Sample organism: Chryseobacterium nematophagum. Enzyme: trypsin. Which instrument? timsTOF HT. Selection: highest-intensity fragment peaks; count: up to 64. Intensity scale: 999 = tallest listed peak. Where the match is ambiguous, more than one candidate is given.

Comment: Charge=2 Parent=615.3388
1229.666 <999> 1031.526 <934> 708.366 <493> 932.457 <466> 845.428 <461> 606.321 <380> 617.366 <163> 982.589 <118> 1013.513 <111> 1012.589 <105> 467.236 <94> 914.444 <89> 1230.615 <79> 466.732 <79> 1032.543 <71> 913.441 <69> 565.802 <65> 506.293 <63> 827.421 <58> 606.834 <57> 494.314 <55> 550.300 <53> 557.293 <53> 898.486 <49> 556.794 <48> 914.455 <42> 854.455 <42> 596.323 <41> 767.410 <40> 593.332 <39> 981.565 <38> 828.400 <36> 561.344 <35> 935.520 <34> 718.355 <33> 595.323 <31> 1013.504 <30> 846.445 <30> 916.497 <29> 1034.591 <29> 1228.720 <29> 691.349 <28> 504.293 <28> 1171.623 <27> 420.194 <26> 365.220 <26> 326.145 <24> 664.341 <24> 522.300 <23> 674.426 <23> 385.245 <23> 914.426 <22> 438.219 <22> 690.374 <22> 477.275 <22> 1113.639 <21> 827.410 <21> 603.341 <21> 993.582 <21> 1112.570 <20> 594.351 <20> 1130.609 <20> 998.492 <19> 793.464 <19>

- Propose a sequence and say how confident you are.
  VVVSHTGIFRD
Chance of being right: 99%

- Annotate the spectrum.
  326.145 (internal SHT), 385.245 (b4), 420.194 (y3-NH3), 466.732 (y8++), 504.293 (b5-H2O), 522.300 (b5), 550.300 (y4), 556.794 (y10-H2O++), 557.293 (y10-NH3++), 565.802 (y10++), 606.321 (parent-H2O++), 691.349 (y6-NH3), 708.366 (y6), 793.464 (b8), 827.421 (y7-H2O), 828.400 (y7-NH3), 845.428 (y7), 914.444 (y8-H2O), 932.457 (y8), 1013.513 (y9-H2O), 1031.526 (y9), 1112.570 (y10-H2O), 1130.609 (y10), 1229.666 (parent)

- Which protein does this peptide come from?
  Small ribosomal subunit protein bS1 (D1631_12990, A0A3M7L991), residues 543 to 553.

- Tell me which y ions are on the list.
  y4, y6, y7, y8, y9 and y10.

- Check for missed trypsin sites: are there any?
  After R10; 1 in total.